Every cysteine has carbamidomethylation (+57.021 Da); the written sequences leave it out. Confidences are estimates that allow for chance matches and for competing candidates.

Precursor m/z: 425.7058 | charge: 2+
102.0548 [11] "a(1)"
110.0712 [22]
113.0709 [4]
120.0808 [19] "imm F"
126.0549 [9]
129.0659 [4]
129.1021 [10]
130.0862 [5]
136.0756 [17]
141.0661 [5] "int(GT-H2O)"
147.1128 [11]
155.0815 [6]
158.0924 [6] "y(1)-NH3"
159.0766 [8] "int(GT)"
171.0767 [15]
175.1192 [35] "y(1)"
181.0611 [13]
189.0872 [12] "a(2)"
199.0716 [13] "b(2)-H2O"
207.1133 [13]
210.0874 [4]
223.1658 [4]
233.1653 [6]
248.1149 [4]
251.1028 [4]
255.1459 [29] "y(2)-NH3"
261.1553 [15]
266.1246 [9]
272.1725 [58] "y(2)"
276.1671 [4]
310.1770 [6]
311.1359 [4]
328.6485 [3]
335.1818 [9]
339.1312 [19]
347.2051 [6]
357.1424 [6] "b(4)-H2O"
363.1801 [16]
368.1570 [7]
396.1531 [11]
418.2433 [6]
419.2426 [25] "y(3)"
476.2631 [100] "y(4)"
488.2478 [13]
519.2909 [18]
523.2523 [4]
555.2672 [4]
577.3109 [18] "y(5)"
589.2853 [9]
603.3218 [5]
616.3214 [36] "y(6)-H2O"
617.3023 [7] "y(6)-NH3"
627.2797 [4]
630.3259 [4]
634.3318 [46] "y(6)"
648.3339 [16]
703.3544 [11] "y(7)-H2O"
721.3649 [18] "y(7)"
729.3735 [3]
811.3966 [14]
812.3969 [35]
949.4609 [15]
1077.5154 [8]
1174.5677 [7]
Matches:
* ESGTGFPR, probability 0.99
Elemental formula: C36H55N11O13 | Precursor mass error: -1.2 ppm | Bonds covered: 7 of 7 | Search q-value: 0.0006 | From protein: Uncharacterized protein (g.19902, A0A1B6FVL1) | Position in protein: 133-140 | Neutral mass: 849.397 Da | Residues whose order the peaks leave open: none

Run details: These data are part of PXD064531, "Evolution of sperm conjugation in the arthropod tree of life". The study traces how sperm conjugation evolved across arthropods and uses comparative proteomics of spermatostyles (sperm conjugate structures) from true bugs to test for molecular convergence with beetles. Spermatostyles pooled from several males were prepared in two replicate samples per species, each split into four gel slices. Digestion of the proteins employed trypsin. Instrument for these spectra: Orbitrap Fusion Lumos.